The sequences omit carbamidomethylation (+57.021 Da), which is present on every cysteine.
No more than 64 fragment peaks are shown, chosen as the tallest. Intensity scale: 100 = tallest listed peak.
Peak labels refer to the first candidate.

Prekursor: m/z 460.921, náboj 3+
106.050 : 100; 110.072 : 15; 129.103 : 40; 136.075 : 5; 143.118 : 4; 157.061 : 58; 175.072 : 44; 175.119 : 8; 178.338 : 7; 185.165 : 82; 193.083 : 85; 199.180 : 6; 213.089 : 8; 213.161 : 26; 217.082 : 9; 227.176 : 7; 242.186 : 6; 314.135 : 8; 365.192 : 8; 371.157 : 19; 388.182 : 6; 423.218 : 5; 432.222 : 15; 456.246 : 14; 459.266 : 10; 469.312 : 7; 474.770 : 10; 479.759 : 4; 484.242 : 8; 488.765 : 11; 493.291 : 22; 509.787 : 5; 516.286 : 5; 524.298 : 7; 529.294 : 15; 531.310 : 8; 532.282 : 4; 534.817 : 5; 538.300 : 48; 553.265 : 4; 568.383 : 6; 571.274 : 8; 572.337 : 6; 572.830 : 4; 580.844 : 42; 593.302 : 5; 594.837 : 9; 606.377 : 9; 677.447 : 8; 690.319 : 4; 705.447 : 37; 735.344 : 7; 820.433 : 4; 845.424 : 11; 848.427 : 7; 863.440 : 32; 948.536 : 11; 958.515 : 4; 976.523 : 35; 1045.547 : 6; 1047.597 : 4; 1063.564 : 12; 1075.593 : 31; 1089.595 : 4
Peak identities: 106.050 [y(1)]; 193.083 [y(2)]; 185.165 [a(2)]; 538.300 [b(10)²⁺]; 175.072 [y(2)-H2O]; 705.447 [b(6)]; 1075.593 [b(10)]; 213.161 [b(2)]; 493.291 [int. KQVH]; 371.157 [int. PDTG]; 110.072 [imm(H)]; 529.294 [b(10)-H2O²⁺]; 459.266 [b(8)²⁺]; 594.837 [b(11)²⁺]; 217.082 [int. DT]; 213.089 [int. PD]; 314.135 [int. PDT]; 571.274 [int. PDTGIS]; 677.447 [a(6)]; 365.192 [int. QVH]; 484.242 [int. PDTGI]; 469.312 [b(4)]; 568.383 [b(5)]; 242.186 [int. LK]; 509.787 [b(9)²⁺]; 1047.597 [a(10)]
Peptide call: VLKQVHPDTGISS - very high, 99%
Modified residues: none; Formula: C60H101N17O20; Calculated monoisotopic mass: 1379.7409 Da; Explained intensity: 59%; Bonds covered: 9 of 12; Observed mass: 1379.741 Da; Peptide ends: one end was not made by the enzyme; Residues the ladder does not order: V1-L2, K3-Q4, P7-D8

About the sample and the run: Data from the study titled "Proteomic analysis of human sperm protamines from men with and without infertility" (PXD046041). The sample was taken from Homo sapiens. Recorded for this sample: material: sperm; extract: acid-extracted protamines, gel bands of protamine 1 and 2. Proteolysis: trypsin. Instrument: Orbitrap Fusion Lumos.